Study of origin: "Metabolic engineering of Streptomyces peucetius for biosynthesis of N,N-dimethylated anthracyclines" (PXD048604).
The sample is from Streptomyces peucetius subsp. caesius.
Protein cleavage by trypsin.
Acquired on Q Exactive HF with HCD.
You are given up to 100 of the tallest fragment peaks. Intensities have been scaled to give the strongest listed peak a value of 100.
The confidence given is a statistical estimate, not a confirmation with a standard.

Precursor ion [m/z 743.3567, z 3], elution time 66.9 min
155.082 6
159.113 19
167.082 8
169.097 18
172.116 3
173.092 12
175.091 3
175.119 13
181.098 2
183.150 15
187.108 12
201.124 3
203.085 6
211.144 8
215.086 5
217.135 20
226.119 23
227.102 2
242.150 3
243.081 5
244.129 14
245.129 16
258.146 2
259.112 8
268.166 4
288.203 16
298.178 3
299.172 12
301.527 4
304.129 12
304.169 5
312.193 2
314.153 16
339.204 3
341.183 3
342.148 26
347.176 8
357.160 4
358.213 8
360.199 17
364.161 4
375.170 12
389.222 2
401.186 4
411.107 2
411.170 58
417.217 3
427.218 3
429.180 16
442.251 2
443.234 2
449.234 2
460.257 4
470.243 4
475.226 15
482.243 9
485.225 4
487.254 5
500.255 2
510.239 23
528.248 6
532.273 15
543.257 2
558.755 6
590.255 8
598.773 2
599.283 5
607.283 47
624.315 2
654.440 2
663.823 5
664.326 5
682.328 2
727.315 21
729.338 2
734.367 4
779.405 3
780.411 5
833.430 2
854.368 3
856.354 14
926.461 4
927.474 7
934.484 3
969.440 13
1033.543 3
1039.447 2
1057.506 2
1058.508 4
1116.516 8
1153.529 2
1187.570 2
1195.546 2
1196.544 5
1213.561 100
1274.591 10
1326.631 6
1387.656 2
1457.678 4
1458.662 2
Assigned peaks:
  175.119 y1
  360.199 y3
  475.226 y4
  590.255 y5
  727.315 y6
  364.161 y6^2
  856.354 y7
  969.440 y8
  485.225 y8^2
  1116.516 y9
  558.755 y9^2
  1213.561 y10
  607.283 y10^2
  1326.631 y11
  663.823 y11^2
  1457.678 y12
  729.338 y12^2
  243.081 b2
  342.148 b3
  429.180 b4
  528.248 b5
  599.283 b6
  1195.546 y10-18
  1196.544 y10-17
  598.773 y10-17^2
  411.170 b4-18
  510.239 b5-18
  682.328 b7-18
  215.086 a2
  314.153 a3
  401.186 a4
  500.255 a5
  155.082 internal-AT-18
  159.113 internal-VS-28
  169.097 internal-VS-18
  173.092 internal-AT
  175.091 internal-AM-28
  183.150 internal-IP-28
  187.108 internal-VS
  203.085 internal-AM
  211.144 internal-IP
  217.135 internal-PF-28
  226.119 internal-ATA-18
  244.129 internal-ATA
  245.129 internal-PF
  258.146 internal-SVA
  358.213 internal-IPF
  375.170 internal-ATAM
  417.217 internal-MVSV
  487.254 internal-PFLE
  624.315 internal-PFLEH
  664.326 y11^2 M+1
Proposed peptides:
  (pyro)-QMVSVATAMIPFLEHDDANR (confidence 0.99)
Precursor error: +3.6 ppm
Explained intensity: 76%
Cleavages seen: 16 of 19
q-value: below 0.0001
Protein match: DNA-directed RNA polymerase subunit beta (rpoB, A0ABY6IC83)
Protein positions: 571-590
Observed mass: 2227.048 Da
Order taken from the database: Q1-M2, T7-A8, A18-N19